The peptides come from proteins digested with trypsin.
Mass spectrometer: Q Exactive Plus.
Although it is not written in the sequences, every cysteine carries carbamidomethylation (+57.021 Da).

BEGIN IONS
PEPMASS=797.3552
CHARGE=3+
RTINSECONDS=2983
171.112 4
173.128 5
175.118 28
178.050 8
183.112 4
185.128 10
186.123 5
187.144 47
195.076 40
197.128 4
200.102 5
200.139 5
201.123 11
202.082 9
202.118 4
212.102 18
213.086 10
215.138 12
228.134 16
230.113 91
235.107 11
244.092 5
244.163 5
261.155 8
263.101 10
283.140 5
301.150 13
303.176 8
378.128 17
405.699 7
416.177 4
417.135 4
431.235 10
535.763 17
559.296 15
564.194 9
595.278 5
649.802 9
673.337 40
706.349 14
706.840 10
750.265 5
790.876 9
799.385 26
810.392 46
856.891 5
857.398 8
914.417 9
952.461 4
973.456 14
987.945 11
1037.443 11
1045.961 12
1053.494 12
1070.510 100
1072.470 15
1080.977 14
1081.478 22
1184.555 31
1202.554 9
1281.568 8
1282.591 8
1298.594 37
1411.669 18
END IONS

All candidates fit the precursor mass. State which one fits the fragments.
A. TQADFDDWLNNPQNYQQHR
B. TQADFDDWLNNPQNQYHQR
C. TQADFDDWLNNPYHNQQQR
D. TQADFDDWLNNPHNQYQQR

Answer: C

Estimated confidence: 0.99
Peak assignments: y8 1070.51 | b2 230.11 | y6 810.39 | y5 673.34 | y10 1298.59 | y9 1184.56 | y1 175.12 | y12^2 799.39 | y17^2 M+1 1081.48 | y11 1411.67 | b2-18 212.10 | y8^2 535.76 | int. DFD 378.13 | int. LN 228.13 | y4 559.30 | y17-17^2 1072.47 | y7 973.46 | y11^2 706.35 | y17^2 1080.98 | b3 301.15 | y8-17 1053.49 | y15^2 987.95 | int. DF-28 235.11 | y3 431.24 | int. DF 263.10 | b2-17 213.09 | y10^2 649.80 | y12-17^2 790.88 | y14^2 914.42 | y2 303.18 | y13^2 M+1 857.40 | y10-17 1281.57 | y6^2 405.70 | b3-18 283.14 | int. LN-28 200.14 | int. QA 200.10 | y13^2 856.89 | b4 416.18 | a2 202.12